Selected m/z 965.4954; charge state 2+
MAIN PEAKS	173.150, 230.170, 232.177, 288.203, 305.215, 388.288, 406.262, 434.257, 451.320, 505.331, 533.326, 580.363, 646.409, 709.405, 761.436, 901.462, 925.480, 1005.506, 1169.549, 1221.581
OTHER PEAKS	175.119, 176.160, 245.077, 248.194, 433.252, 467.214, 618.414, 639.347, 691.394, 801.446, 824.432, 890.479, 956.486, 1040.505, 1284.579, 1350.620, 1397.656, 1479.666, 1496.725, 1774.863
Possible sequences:
- [TMTpro]-EVLDEDTDEEK[TMTpro] [0.99]
Mods: a TMTpro tag on the N-terminus and a TMTpro tag on K11 | Error: +2.6 ppm | From protein: Rab GTPase-activating protein 1 (RABGAP1, Q9Y3P9) | Location: 990-1000 | Species: Homo sapiens | Neutral mass: 1928.976 Da
Peak assignments: int(DE) at 245.077, tag ion at 305.215, a1 at 406.262, b1 at 434.257, y1 at 451.320, a2 at 505.331, b2 at 533.326, y2 at 580.363, a3 at 618.414, b3 at 646.409, y3-18 at 691.394, y3 at 709.405, b4 at 761.436, y4 at 824.432, b5 at 890.479, y5 at 925.480, precursor-18^2+ at 956.486, b6 at 1005.506, y6 at 1040.505, y7 at 1169.549, b8 at 1221.581, y8 at 1284.579, b9 at 1350.620, y9 at 1397.656, b10 at 1479.666, y10 at 1496.725

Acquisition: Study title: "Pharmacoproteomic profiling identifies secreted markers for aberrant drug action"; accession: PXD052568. Material from Homo sapiens was analysed. Sample details: strain: HepaRG. Protein digestion was performed with trypsin.